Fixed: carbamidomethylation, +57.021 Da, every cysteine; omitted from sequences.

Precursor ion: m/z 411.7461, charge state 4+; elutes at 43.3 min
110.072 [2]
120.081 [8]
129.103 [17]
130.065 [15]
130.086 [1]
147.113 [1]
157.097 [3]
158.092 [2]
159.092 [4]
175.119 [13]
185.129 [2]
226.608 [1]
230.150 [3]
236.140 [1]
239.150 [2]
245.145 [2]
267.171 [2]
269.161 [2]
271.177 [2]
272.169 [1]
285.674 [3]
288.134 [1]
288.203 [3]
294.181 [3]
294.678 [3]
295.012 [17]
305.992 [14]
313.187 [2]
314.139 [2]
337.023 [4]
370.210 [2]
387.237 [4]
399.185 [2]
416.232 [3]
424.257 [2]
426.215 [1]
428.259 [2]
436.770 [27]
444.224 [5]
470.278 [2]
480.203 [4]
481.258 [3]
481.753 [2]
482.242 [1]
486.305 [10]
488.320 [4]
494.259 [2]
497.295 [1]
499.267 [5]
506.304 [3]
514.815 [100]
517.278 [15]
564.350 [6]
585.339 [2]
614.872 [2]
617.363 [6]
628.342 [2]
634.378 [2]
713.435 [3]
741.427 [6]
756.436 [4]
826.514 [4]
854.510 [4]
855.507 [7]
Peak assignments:
175.119  y1 +R
288.203  y2 +I
488.320  y4 +SI
617.363  y5 +E
387.237  y6++ +R
436.770  y7++ +V
486.305  y8++ +V
514.815  y9++ +G
564.350  y10++ +V
614.872  y11++ +T
230.150  b2 +TK
416.232  b3 +W
517.278  b4 +T
158.092  y1-NH3
271.177  y2-NH3
756.436  y6-NH3
855.507  y7-NH3
428.259  y7-NH3++
506.304  y9-NH3++
499.267  b4-H2O
129.103  int(VG-CO)
157.097  int(VG)
288.134  int(WT)
444.224  int(WTVG)
159.092  imm(W)
Sequence: TKWTVGVVRESIIR
Certainty: very strong, 99%
Lower-ranked matches: none in contention
PTMs: none | Formula: C74H126N22O20 | Monoisotopic mass: 1642.9519 Da | Precursor error: +2.1 ppm | Protein: E3 ubiquitin-protein ligase TRIM69 (TRIM69, Q86WT6) | Organism: Homo sapiens | Neutral mass: 1642.955 Da

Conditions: Taxon: Homo sapiens. Enzyme: trypsin. Peptide fragmentation: HCD.